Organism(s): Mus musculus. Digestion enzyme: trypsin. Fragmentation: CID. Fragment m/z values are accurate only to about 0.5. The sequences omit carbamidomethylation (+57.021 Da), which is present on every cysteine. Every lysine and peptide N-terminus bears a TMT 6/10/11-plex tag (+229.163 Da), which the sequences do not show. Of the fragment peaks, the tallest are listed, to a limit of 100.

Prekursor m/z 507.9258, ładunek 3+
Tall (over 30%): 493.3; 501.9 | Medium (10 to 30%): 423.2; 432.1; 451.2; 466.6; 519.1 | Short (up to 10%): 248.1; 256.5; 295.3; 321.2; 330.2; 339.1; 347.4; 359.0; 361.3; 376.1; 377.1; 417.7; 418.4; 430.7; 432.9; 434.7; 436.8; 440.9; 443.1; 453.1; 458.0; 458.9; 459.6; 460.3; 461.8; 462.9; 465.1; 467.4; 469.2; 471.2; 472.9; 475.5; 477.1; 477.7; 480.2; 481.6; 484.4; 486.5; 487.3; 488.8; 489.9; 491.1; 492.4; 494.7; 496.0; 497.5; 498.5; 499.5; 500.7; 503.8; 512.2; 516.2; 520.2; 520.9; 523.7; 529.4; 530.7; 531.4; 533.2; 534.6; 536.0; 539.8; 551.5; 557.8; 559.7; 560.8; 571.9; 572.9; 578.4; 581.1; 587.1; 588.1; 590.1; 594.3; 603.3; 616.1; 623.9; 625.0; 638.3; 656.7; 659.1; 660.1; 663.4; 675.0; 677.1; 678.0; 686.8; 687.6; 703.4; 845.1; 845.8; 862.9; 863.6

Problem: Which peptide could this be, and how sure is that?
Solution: AQTEWSAGTWR - firm, 98%

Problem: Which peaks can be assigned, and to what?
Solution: 501.9 precursor-H2O+++, 493.3 b7-H2O++, 519.1 y4+, 466.6 b6++, 432.1 y7++, 423.2 b5++ or y7-H2O++, 659.1 b4+, 590.1 y5+, 677.1 y6+, 520.2 y4+ M+1, 660.1 b4+ M+1, 678.0 y6+ M+1

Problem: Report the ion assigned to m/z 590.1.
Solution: Identity of m/z 590.1: y5+ - the last 5 residues (AGTWR), charge 1+.

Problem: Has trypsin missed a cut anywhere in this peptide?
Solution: Zero.

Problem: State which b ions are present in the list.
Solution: b4 and b6.